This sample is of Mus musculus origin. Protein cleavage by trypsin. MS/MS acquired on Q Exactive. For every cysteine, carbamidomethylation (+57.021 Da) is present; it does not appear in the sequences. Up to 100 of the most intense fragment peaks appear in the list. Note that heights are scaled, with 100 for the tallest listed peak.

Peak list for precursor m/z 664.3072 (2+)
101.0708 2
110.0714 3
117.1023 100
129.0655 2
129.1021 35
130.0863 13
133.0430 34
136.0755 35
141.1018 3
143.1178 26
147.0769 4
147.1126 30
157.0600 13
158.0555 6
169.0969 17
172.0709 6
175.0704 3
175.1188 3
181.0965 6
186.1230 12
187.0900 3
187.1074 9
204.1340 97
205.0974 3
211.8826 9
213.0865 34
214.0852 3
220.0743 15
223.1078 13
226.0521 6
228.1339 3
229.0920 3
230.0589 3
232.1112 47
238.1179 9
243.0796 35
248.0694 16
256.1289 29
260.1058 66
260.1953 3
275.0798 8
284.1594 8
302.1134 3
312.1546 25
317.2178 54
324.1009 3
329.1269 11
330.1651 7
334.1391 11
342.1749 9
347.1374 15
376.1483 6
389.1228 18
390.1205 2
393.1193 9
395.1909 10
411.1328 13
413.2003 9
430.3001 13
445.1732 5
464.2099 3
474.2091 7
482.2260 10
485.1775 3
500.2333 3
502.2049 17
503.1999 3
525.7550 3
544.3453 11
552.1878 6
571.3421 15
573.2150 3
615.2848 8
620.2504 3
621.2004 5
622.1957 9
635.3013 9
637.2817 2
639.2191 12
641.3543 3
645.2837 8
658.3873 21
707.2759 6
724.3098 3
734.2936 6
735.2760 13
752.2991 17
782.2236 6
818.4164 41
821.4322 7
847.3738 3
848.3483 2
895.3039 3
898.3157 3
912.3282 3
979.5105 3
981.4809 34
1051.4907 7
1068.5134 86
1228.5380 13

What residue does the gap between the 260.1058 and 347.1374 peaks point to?
Observed difference: 87.0316. Matching residue: serine (S). Residue mass: 87.0320.

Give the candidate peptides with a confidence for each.
VCSYCNNILGK (confident, 99%)

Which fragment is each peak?
y2	204.1340
y9	1068.5134
b2	260.1058
y3	317.2178
a2	232.1112
y7	818.4164
imm(Y)	136.0755
y1-H2O	129.1021
imm(C(cam))	133.0430
y8	981.4809
y1	147.1126
y6	658.3873
int CNN	389.1228
int CNNI	502.2049
int CS	248.0694
int CS-CO	220.0743
b3	347.1374
y4	430.3001
y10	1228.5380
int CSY	411.1328
y1-NH3	130.0863
y2-H2O	186.1230
b3-H2O	329.1269
y5	544.3453
int NNI	342.1749
int CSY-H2O	393.1193
y2-NH3	187.1074
int CN	275.0798
y9-NH3	1051.4907
int YCNN	552.1878
int NI	228.1339
y6-NH3	641.3543
int NN	229.0920
int YC	324.1009
b7	898.3157
y9-H2O++	525.7550
int CS-H2O	230.0589

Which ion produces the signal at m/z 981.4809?
The signal at m/z 981.4809 is annotated y8: the last 8 residues (YCNNILGK), charge 1+.

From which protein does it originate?
LIM domain only 7 (Lmo7, A0AAQ4VMW3), residues 1643 to 1653.

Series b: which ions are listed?
b2, b3 and b7.

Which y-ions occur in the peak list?
y1, y2, y3, y4, y5, y6, y7, y8, y9 and y10.